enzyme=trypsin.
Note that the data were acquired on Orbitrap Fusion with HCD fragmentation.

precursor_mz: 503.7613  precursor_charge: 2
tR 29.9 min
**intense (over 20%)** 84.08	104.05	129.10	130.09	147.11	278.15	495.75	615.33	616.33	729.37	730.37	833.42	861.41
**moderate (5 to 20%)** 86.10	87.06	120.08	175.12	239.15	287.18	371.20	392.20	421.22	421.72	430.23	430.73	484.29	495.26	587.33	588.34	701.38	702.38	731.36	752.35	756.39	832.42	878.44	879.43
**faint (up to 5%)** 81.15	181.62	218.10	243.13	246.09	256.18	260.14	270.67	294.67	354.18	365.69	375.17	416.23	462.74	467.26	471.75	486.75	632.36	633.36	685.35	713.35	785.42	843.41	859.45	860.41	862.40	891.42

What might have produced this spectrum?
VRDLMNMK [high, 99%]

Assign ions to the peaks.
147.11	y1
278.15	y2
392.20	y3
256.18	b2
371.20	b3
484.29	b4
615.33	b5
729.37	b6
860.41	b7
129.10	y1-H2O
130.09	y1-NH3
260.14	y2-H2O
375.17	y3-NH3
239.15	b2-NH3
354.18	b3-NH3
467.26	b4-NH3
587.33	a5
701.38	a6
832.42	a7
84.08	immonium K-NH3
86.10	immonium L/I
87.06	immonium N
104.05	immonium M

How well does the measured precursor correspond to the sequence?
-1.9 ppm, based on a calculated m/z of 503.7623.

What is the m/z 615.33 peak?
The m/z 615.33 peak is b5, meaning the first 5 residues (VRDLM), charge 1+.

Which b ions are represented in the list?
b2, b3, b4, b5, b6 and b7.

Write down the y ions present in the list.
y1, y2 and y3.